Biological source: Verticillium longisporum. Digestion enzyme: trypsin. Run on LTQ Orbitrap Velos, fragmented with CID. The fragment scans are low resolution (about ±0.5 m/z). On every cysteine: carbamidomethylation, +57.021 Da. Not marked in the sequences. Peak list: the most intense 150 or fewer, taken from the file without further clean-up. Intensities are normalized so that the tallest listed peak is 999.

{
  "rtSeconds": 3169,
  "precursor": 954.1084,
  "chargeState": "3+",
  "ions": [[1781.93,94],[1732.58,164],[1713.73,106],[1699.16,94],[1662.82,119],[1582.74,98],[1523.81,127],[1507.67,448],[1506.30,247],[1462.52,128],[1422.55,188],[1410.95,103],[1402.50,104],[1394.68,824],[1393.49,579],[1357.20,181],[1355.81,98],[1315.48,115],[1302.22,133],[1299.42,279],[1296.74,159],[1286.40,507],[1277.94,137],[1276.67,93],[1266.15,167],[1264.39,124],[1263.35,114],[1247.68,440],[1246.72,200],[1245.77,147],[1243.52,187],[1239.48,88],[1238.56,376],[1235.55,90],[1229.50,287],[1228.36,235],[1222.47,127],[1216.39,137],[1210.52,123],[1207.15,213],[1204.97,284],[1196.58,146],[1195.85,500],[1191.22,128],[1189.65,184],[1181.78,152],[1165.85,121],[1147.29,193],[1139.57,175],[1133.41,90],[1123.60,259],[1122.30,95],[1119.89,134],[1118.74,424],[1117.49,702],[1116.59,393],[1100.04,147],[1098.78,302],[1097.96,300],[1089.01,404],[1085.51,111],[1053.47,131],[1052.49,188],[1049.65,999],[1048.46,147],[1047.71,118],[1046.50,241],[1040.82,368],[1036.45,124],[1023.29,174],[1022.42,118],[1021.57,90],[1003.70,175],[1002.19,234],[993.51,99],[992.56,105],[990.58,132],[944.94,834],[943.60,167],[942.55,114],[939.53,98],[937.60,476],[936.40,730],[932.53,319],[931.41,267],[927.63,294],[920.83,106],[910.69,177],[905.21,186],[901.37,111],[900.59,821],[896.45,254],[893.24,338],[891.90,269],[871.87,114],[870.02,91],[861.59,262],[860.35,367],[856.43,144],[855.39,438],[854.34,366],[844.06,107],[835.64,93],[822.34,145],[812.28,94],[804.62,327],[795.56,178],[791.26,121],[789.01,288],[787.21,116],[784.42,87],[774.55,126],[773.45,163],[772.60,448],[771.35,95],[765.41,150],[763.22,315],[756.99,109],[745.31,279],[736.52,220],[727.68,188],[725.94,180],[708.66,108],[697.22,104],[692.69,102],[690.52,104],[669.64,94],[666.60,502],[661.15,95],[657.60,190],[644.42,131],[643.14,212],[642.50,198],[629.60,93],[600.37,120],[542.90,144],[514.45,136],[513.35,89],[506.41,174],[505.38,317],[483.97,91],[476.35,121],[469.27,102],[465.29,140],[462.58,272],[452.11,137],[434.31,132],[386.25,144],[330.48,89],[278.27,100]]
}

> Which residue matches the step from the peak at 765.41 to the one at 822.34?
The residue matching the gap of 56.93 is glycine (G), residue mass 57.02.

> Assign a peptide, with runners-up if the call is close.
AAFLSSWPSEQASDVGEEM(+15.99)GVTLYGGR, near certain

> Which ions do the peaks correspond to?
1049.65 y20++, 1286.40 y24++ or b24++, 666.60 y6+, 1089.01 b21-H2O++, 860.35 b8+, 893.24 y17++, 763.22 b7+, 1097.96 b21++, 789.01 b15++, 1229.50 y23++, 765.41 y7+, 1048.46 b20++ or a10+, 822.34 y8+, 452.11 y4+

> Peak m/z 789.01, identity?
mz=789.01; ion=b15++; description=the first 15 residues (AAFLSSWPSEQASDV), charge 2+